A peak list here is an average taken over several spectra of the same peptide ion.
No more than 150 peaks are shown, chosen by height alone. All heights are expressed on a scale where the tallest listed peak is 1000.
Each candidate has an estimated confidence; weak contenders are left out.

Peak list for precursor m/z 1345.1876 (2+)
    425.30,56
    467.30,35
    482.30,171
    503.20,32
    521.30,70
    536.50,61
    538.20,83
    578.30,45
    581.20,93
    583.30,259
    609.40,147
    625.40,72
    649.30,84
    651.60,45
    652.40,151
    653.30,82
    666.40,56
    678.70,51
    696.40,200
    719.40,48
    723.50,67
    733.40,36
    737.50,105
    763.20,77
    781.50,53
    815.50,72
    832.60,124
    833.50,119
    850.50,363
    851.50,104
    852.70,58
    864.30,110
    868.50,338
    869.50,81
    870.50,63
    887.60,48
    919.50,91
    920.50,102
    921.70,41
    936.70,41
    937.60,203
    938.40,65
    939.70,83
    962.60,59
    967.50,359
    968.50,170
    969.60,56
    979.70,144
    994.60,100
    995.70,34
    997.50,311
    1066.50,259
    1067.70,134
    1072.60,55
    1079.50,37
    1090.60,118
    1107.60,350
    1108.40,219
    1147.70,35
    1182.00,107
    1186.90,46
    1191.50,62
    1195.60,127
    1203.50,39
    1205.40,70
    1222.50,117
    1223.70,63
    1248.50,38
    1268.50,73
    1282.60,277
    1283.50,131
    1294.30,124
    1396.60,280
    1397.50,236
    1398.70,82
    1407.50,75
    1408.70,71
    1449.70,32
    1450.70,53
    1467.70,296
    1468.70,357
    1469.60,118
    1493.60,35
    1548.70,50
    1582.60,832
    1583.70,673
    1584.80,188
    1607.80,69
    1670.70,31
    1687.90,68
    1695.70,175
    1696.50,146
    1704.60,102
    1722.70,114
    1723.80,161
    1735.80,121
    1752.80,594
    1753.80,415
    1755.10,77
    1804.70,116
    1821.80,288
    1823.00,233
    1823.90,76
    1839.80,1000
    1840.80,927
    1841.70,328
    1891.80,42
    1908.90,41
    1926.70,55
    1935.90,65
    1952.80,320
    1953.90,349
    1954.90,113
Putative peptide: GPQAALAQISGLDANSEVVSEAVTAYK
Probability: 99%
Other contenders: none in contention
Modifications: none
Molecular formula: C116H189N31O42
Monoisotopic mass: 2688.3606 Da
Intensity explained: 68%
Protein match: Mannitol-1-phosphate 5-dehydrogenase (mtlD, P09424)
Protein positions: 353-379
Organism: Escherichia coli
Order taken from the database: G1-A5, T24-K27
Explained peaks:
mz,ion
482.30,y4
581.20,y5
652.40,y6
781.50,y7
868.50,y8
967.50,y9
1066.50,y10
1195.60,y11
1282.60,y12
1396.60,y13
1467.70,y14
1582.60,y15
1695.70,y16
1752.80,y17
1839.80,y18
1952.80,y19
425.30,b5
538.20,b6
609.40,b7
850.50,b9
937.60,b10
994.60,b11
1107.60,b12
1222.50,b13
1722.70,b18
1908.90,b20
1449.70,y14-H2O
1450.70,y14-NH3
1735.80,y17-NH3
1935.90,y19-NH3
521.30,b6-NH3
719.40,b8-H2O
919.50,b10-H2O
1090.60,b12-NH3
1891.80,b20-NH3
1079.50,a12
920.50,b10-NH3 or y18^2
1821.80,b19 or y18-H2O
653.30,y6 iso1
851.50,b9 iso1
869.50,y8 iso1
938.40,b10 iso1
968.50,y9 iso1
995.70,b11 iso1
1067.70,y10 iso1
1108.40,b12 iso1
1223.70,b13 iso1
1283.50,y12 iso1
1397.50,y13 iso1
1583.70,y15 iso1
1696.50,y16 iso1
1753.80,y17 iso1
1840.80,y18 iso1
1953.90,y19 iso1

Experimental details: The sample was prepared from Escherichia coli. Acquired with CID fragmentation. Fragment tolerance: 0.5 m/z.